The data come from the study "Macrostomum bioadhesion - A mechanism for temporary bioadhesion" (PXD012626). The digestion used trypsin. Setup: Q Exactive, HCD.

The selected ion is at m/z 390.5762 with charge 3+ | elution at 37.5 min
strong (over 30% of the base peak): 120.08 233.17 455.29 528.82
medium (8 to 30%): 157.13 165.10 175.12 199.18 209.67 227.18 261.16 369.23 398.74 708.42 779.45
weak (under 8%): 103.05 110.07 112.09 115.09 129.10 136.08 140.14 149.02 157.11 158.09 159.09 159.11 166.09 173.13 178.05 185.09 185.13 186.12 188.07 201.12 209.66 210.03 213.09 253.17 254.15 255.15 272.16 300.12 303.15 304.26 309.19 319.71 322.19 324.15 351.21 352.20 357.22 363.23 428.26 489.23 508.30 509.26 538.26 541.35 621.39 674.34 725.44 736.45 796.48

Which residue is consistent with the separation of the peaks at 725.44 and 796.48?
They sit 71.04 apart, and that matches alanine (A) (residue mass 71.04).

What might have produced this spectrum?
LFLASIRPPR
Reliability: 99%

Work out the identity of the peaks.
175.12 is y1, 369.23 is y3, 319.71 is y5 2+, 725.44 is y6, 363.23 is y6 2+, 796.48 is y7, 398.74 is y7 2+, 455.29 is y8 2+, 528.82 is y9 2+, 261.16 is b2, 157.11 is y1-H2O, 158.09 is y1-NH3, 255.15 is y2-NH3, 351.21 is y3-H2O, 352.20 is y3-NH3, 508.30 is y4-NH3, 621.39 is y5-NH3, 708.42 is y6-NH3, 779.45 is y7-NH3, 233.17 is a2, 157.13 is internal LA-CO, 173.13 is internal SI-CO, 185.13 is internal LA, 201.12 is internal SI, 254.15 is internal LAS-H2O, 272.16 is internal LAS, 357.22 is internal SIR, 428.26 is internal ASIR, 112.09 is imm. R-NH3, 120.08 is imm. F